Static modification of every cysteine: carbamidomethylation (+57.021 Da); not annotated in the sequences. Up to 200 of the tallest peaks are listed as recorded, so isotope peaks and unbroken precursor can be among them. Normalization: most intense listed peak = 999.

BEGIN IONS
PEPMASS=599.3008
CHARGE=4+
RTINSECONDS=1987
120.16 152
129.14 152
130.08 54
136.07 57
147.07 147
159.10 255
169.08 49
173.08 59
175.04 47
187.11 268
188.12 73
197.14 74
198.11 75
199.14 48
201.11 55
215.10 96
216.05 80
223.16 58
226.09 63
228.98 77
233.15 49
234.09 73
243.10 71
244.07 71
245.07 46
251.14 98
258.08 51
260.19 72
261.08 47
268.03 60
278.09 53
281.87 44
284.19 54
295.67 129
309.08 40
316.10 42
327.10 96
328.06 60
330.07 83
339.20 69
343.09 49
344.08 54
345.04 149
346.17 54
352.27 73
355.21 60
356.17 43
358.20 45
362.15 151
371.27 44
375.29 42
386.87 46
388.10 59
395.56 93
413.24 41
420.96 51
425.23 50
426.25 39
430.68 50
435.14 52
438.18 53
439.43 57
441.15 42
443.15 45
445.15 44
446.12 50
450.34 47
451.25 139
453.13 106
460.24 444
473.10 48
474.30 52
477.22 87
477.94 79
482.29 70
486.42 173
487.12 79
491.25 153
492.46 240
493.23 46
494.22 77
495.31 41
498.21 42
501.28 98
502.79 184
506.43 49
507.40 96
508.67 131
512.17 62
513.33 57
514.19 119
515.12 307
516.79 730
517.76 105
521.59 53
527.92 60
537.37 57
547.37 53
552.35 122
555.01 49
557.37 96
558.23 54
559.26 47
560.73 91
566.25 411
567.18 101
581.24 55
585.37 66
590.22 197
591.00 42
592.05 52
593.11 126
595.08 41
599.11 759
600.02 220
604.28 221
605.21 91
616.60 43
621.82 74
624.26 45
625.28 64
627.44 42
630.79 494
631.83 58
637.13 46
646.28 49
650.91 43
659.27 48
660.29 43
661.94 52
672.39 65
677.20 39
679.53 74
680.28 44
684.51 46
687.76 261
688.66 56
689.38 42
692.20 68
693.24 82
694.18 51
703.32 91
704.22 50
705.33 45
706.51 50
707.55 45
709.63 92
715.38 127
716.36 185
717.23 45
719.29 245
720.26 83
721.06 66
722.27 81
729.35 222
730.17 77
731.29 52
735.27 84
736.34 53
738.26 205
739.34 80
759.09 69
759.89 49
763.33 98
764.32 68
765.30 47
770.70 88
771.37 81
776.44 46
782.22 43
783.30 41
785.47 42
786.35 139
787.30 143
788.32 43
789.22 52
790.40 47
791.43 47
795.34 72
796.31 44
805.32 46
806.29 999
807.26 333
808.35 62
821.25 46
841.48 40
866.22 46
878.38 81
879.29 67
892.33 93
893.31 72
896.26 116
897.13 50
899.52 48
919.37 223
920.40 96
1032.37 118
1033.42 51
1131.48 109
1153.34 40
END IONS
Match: HLSDHLSELVENTLSDLEQSK
Posterior probability: 99%
Mods: none
Elemental formula: C101H164N28O39
Monoisotopic mass: 2393.1710 Da
Explained intensity: 33%
Backbone bonds with an ion: 15 of 20
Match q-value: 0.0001
Observed mass: 2393.174 Da
Fragment annotation: 147.07 -> y1 | 234.09 -> y2 | 251.14 -> b2 | 295.67 -> b5^2 | 362.15 -> y3 | 453.13 -> b4 | 460.24 -> b8^2 or y8^2 | 491.25 -> y4 | 516.79 -> b9^2 | 557.37 -> b10-H2O^2 | 566.25 -> b10^2 | 590.22 -> b5 | 604.28 -> y5 | 605.21 -> y5 isotope | 630.79 -> b11^2 | 687.76 -> b12^2 | 703.32 -> b6 | 704.22 -> b6 isotope | 719.29 -> y6 | 720.26 -> y6 isotope | 729.35 -> b13-H2O^2 or y13-H2O^2 | 738.26 -> b13^2 or y13^2 | 806.29 -> y7 | 807.26 -> y7 isotope | 919.37 -> b8 or y8 | 1032.37 -> b9 | 1033.42 -> b9 isotope | 1131.48 -> b10

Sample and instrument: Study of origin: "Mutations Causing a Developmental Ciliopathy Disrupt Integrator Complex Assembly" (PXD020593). Organisms in this study: Drosophila melanogaster and Homo sapiens. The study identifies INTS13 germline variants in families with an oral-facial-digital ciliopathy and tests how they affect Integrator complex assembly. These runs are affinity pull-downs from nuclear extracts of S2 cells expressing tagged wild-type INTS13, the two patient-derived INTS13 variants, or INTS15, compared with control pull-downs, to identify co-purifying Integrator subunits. The sample: strain: S2. Protein digestion was performed with trypsin. The peptides were measured on Orbitrap Fusion. Fragments were measured at unit resolution, so match them within 0.5 m/z.